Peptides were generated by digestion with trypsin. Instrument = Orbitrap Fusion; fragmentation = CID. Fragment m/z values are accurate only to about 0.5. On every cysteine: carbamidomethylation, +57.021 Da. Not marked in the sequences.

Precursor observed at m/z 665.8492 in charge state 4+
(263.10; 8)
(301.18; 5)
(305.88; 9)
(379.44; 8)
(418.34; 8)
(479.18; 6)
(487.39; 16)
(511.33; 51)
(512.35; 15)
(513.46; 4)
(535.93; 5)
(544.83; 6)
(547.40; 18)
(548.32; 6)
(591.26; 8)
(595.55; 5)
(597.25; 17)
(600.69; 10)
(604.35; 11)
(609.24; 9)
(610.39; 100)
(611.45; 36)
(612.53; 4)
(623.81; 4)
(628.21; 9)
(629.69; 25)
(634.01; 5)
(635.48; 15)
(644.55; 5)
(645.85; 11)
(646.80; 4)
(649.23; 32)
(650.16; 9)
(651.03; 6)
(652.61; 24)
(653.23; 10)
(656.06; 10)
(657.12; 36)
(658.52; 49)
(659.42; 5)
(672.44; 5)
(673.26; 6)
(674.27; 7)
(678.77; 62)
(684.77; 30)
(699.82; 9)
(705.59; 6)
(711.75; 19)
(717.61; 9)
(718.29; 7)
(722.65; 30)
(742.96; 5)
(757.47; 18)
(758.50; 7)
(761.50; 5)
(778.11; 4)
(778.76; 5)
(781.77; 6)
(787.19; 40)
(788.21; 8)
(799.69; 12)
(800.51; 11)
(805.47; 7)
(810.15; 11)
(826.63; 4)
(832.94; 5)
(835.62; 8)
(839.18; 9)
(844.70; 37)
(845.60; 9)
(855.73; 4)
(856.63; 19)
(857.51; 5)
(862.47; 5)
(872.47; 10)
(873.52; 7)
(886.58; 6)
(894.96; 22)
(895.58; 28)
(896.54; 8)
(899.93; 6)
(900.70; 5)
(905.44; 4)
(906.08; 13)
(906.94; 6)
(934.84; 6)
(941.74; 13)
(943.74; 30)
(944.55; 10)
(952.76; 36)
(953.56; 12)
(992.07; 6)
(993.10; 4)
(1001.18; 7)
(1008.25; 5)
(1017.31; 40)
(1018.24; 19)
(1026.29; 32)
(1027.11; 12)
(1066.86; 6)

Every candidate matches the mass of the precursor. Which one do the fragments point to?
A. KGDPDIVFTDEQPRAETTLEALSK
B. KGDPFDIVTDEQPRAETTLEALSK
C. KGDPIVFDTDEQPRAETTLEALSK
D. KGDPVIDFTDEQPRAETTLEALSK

The answer is C, KGDPIVFDTDEQPRAETTLEALSK. Number of matched b and y ions: 29 for A, 27 for B, 35 for C and 30 for D.

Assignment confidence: 99%
Annotation:
| m/z | ion |
|---|---|
| 610.39 | b6 |
| 511.33 | b5 |
| 658.52 | y12(2+) |
| 787.19 | y14(2+) |
| 844.70 | y15(2+) |
| 952.76 | y17(2+) |
| 611.45 | b6 iso1 |
| 1026.29 | y18(2+) |
| 684.77 | y18(3+) |
| 722.65 | y13(2+) |
| 894.96 | y16(2+) |
| 547.40 | y5 |
| 757.47 | b7 |
| 597.25 | y16(3+) |
| 487.39 | b9(2+) |
| 512.35 | b5 iso1 |
| 635.48 | y17(3+) |
| 872.47 | b8 |
| 305.88 | b6(2+) |
| 717.61 | y19(3+) |
| 609.24 | b11(2+) |
| 418.34 | y4 |
| 758.50 | b7 iso1 |
| 1001.18 | b18(2+) |
| 873.52 | b8 iso1 |
| 548.32 | y5 iso1 |
| 899.93 | b16(2+) |
| 761.50 | y7 |
| 862.47 | y8 |
| 301.18 | b3 |